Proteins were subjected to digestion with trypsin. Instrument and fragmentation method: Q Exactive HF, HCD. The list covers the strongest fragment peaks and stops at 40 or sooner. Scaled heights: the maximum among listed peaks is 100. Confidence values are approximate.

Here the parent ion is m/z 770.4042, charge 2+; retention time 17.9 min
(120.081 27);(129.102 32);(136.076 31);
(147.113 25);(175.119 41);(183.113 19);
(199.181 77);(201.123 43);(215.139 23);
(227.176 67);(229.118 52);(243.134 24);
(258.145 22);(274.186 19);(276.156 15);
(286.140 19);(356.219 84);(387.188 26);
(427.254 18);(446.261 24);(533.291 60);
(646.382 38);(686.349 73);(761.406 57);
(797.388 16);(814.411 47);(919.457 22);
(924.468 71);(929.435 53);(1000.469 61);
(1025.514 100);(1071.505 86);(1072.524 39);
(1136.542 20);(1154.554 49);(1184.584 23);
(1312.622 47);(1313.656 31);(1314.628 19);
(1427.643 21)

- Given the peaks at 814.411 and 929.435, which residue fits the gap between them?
  The two peaks differ by 115.024; this matches aspartate (D), residue mass 115.027.

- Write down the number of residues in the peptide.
  The peptide is 14 residues long.

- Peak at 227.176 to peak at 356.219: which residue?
  The gap comes to 129.043. The residue that fits is glutamate (E), residue mass 129.043.

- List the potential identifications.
  LIEIAADQPADEVR 99%

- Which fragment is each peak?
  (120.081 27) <?>;(129.102 32) <?>;(136.076 31) <?>;
(147.113 25) <?>;(175.119 41) <y1>;(183.113 19) <?>;
(199.181 77) <a2>;(201.123 43) <int EV-CO>;(215.139 23) <int IE-CO>;
(227.176 67) <b2>;(229.118 52) <int EV>;(243.134 24) <int IE>;
(258.145 22) <?>;(274.186 19) <y2>;(276.156 15) <?>;
(286.140 19) <?>;(356.219 84) <b3>;(387.188 26) <?>;
(427.254 18) <int IEIA>;(446.261 24) <?>;(533.291 60) <?>;
(646.382 38) <?>;(686.349 73) <y6>;(761.406 57) <prec-H2O++>;
(797.388 16) <y7-NH3>;(814.411 47) <y7>;(919.457 22) <?>;
(924.468 71) <?>;(929.435 53) <y8>;(1000.469 61) <y9>;
(1025.514 100) <?>;(1071.505 86) <y10>;(1072.524 39) <?>;
(1136.542 20) <?>;(1154.554 49) <?>;(1184.584 23) <y11>;
(1312.622 47) <?>;(1313.656 31) <?>;(1314.628 19) <?>;
(1427.643 21) <?>